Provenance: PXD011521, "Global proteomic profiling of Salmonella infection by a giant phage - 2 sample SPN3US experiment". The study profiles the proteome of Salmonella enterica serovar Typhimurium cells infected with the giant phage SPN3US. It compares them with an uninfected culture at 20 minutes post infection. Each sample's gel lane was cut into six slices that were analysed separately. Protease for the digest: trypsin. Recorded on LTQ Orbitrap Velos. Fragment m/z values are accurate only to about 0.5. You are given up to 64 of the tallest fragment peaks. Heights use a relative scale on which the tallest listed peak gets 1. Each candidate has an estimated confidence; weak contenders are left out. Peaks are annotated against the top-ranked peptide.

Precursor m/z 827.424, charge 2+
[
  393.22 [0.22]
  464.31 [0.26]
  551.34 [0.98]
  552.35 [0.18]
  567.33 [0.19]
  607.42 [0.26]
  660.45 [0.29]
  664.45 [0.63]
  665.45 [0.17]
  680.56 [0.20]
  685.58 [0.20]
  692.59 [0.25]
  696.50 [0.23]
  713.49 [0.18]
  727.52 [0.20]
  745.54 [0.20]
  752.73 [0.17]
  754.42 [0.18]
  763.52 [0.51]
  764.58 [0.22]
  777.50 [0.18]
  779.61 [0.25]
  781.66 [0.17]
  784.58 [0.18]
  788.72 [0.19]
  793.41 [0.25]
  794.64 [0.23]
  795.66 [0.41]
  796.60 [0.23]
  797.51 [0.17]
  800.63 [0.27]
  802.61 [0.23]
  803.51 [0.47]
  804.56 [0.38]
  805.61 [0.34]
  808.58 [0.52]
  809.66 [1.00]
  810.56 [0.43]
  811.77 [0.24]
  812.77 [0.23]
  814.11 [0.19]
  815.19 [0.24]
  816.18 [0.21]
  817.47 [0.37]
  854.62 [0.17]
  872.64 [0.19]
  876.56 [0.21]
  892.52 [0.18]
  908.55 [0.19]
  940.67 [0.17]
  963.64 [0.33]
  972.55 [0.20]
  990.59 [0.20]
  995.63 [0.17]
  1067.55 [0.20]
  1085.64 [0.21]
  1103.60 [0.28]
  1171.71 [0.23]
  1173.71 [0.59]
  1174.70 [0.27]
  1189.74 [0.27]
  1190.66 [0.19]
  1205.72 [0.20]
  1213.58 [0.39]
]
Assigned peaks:
551.34	y5
664.45	y6
763.52	y7
963.64	y9
1103.60	b10
1189.74	y11
464.31	y4
1171.71	y11-H2O
393.22	y3
764.58	y7 isotope
876.56	y8
1085.64	b10-H2O
972.55	b9-H2O
990.59	b9
552.35	y5 isotope
665.45	y6 isotope
Ranked matches: {"EM[Oxidation]TSP[Oxidation]LSLVISAFAR": "leaning, 65%", "other": "doubtful, 35%"}
Measured neutral mass: 1652.833 Da